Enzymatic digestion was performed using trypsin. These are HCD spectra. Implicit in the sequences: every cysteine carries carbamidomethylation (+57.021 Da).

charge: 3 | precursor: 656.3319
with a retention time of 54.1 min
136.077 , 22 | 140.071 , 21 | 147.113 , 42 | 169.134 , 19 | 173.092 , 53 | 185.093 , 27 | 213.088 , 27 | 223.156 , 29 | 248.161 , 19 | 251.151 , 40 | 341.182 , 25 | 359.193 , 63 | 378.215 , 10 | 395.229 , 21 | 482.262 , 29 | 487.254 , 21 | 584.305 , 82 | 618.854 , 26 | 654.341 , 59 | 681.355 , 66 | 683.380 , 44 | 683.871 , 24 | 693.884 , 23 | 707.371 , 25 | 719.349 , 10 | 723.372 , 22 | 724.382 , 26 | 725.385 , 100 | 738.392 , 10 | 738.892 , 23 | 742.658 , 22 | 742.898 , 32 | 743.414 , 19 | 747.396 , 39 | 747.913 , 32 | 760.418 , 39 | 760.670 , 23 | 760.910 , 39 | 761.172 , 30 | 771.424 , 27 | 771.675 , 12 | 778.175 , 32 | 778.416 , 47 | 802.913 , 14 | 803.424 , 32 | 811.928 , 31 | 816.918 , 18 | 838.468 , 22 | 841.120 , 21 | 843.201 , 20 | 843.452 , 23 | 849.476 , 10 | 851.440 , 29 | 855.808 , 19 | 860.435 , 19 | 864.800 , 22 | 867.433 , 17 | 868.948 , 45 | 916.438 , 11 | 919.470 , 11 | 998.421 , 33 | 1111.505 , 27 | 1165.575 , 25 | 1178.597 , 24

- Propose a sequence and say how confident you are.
  ETNEQEERLLATASFTK - 0.99

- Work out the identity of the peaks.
  725.385 is y7; 654.341 is y6; 868.948 is y15^2+; 683.380 is y12^2+; 147.113 is y1; 998.421 is b8-H2O; 811.928 is y14^2+; 482.262 is y4; 1111.505 is b9-H2O; 213.088 is b2-H2O; 618.854 is y11^2+; 707.371 is y7-H2O; 738.892 is y13-NH3^2+; 838.468 is y8; 395.229 is y3; 860.435 is y15-NH3^2+; 248.161 is y2; 802.913 is y14-H2O^2+; 919.470 is y16^2+; 738.392 is y13-H2O^2+

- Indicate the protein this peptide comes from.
  Protein ELYS (AHCTF1, Q8WYP5), residues 2076 to 2092.

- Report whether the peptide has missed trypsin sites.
  1, on the C-terminal side of R8.

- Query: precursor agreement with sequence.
  Taking 656.3287 as the calculated m/z, the error equals +4.8 ppm.

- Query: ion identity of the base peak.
  Ion y7 is the peak at m/z 725.385: the last 7 residues (ATASFTK), charge 1+.